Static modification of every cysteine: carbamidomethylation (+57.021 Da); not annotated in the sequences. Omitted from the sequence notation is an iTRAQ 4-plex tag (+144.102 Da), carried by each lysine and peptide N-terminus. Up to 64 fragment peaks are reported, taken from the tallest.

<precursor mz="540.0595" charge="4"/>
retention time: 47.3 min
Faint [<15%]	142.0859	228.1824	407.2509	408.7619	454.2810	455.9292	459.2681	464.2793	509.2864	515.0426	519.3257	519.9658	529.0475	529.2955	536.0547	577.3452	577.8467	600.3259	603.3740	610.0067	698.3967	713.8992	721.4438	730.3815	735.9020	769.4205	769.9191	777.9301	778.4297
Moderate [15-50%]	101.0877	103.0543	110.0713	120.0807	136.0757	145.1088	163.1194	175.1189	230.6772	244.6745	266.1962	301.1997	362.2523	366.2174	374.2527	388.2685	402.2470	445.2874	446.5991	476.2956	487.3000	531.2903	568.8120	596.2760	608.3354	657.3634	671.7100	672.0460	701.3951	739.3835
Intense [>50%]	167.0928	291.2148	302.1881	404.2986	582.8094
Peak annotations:
mz,ion
291.2148,y1
404.2986,y2
519.3257,y3
657.3634,y8(2+)
713.8992,y9(2+)
777.9301,y10(2+)
244.6745,b2(2+)
603.3740,b3
302.1881,b3(2+)
366.2174,b4(2+)
769.4205,y10-17(2+)
464.2793,b6-18(2+)
120.0807,imm F
145.1088,whole tag
769.9191,y10-17(2+) 13C
778.4297,y10(2+) 13C
Peptide candidates:
  AKDQLTCNKFDLK (high)
Modifications: only the fixed ones
Molecular formula: C84[13C]12H161N23[15N]4O26S
Theoretical neutral mass: 2156.2111 Da
Precursor mass error: -1.0 ppm
Cleavages seen: 7 of 12
Neutral mass: 2156.209 Da

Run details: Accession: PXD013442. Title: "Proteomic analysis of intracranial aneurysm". The sample under study is from Homo sapiens. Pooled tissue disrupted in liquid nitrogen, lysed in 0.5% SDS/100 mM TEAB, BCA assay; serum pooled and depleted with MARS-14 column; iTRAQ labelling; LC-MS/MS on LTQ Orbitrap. Enzyme: trypsin. Spectra from LTQ Orbitrap, fragmentation method HCD.